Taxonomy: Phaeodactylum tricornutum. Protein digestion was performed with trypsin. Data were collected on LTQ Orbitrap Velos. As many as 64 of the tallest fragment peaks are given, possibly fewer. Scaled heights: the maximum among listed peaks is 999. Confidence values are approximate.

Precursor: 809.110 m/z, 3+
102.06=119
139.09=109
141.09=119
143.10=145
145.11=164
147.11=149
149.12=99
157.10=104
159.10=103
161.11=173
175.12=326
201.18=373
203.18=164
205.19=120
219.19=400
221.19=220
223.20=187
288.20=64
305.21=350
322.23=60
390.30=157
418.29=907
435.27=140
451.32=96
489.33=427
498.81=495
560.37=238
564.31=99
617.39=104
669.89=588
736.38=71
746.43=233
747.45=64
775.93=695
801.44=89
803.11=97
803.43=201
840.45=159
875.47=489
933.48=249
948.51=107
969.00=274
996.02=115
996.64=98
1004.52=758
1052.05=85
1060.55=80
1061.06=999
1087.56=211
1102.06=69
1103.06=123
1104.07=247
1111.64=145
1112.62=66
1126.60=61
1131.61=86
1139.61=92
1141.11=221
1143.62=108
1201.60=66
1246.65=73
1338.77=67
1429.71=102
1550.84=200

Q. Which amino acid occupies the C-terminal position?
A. Residue: arginine (R).

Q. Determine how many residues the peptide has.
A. Its length is 16 residues.

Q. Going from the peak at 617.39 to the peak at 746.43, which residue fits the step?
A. The residue matching the gap of 129.04 is glutamate (E), residue mass 129.04.

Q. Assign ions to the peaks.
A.
175.12 y1 +R
288.20 y2 +L
435.27 y3 +F
564.31 y4 +E
498.81 y5^2 +K[iTRAQ8plex]
1111.64 y6 +D
1338.77 y8 +NI
669.89 y8^2
1550.84 y10 +PD
775.93 y10^2
840.45 y11^2 +E
933.48 y13^2 +GE
969.00 y14^2 +A
1004.52 y15^2 +A
418.29 b1 +[iTRAQ8plex]-I
489.33 b2 +A
560.37 b3 +A
617.39 b4 +G
746.43 b5 +E
875.47 b6 +E
1087.56 b8 +PD
1201.60 b9 +N
1429.71 b11 +ID
996.02 b13^2 +K[iTRAQ8plex]E
1060.55 b14-18^2
1061.06 b14-17^2
390.30 a1
803.11 parent-18^3
803.43 parent-17^3
102.06 imm. E

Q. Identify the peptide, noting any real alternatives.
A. [iTRAQ8plex]-IAAGEEPDNIDK[iTRAQ8plex]EFLR
Confidence: near certain, 99%

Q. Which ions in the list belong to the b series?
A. b1, b2, b3, b4, b5, b6, b8, b9, b11 and b13.

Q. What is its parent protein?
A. phosphoribosylaminoimidazolesuccinocarboxamide synthase (PHATRDRAFT_56630, B7FS23), residues 485 to 500.

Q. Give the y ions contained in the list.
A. y1, y2, y3, y4, y5, y6, y8, y10, y11, y13, y14 and y15.